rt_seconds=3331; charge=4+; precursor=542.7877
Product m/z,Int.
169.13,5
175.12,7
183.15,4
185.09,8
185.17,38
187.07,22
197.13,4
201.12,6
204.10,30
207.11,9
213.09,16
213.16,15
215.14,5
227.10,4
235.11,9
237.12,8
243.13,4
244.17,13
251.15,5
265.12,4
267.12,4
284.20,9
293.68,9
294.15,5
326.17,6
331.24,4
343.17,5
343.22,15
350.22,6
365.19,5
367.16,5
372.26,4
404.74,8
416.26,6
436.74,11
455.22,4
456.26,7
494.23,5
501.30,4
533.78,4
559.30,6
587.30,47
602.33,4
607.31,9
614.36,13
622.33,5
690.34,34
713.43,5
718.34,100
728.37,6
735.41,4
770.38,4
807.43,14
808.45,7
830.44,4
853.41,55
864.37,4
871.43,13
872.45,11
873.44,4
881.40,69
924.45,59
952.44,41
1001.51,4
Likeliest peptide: KKEEVVPDLEEEELEKPK
Match probability: 0.90
Competing matches: nothing close
Mods: none; Calculated monoisotopic mass: 2167.1260 Da; Mass error: -2.0 ppm; Bond coverage: 8 of 17; Measured neutral mass: 2167.122 Da
Assignments:
ion	m/z
y2	244.17
y4++	251.15
y3	372.26
y7++	436.74
y4	501.30
b5	614.36
y10++	622.33
b6	713.43
y12++	728.37
y8	1001.51

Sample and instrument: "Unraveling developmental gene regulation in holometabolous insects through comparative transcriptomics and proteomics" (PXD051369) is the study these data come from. Material from Bombyx mori was analysed. The digestion used trypsin. Mass spectrometer Orbitrap Exploris 480, fragmentation HCD.